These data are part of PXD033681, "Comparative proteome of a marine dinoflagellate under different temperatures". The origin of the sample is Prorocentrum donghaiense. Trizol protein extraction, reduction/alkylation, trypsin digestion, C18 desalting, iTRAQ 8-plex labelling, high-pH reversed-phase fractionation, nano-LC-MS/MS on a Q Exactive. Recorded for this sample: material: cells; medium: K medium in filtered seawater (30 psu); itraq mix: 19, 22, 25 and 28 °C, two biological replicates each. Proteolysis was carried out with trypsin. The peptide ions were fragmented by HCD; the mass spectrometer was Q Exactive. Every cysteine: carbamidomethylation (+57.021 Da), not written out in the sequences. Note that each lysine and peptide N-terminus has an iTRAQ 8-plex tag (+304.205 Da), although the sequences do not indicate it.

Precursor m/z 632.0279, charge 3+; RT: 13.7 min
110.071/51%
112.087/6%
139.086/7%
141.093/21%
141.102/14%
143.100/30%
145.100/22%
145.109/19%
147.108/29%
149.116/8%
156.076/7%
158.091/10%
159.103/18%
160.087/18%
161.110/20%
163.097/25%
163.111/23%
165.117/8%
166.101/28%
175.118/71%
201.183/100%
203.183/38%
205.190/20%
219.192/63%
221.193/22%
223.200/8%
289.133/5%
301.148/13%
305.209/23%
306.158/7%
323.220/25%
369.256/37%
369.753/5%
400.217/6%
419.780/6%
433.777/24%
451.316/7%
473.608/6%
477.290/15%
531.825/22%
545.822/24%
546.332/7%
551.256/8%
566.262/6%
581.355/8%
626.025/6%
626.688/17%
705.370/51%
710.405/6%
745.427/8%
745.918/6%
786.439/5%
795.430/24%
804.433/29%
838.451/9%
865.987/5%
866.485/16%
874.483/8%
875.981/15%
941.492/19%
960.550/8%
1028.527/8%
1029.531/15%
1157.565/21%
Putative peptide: KESHVTQAVMR
Confidence: confident, 99%
Elemental formula: C67[13C]14H140N24[15N]2O23S; Calculated mass: 1893.0716 Da; Measured neutral mass: 1893.062 Da
Ion assignments:
mz,ion
175.12,y1
306.16,y2
705.37,y6
804.43,y7
941.49,y8
1028.53,y9
1157.57,y10
369.26,b1^2
433.78,b2^2
477.29,b3^2
545.82,b4^2
745.43,b8^2
158.09,y1-NH3
289.13,y2-NH3
786.44,b9-NH3^2
626.03,parent-H2O^3
301.15,internal TQA
400.22,internal VTQA
110.07,H immonium
112.09,R-NH3 immonium
305.21,whole tag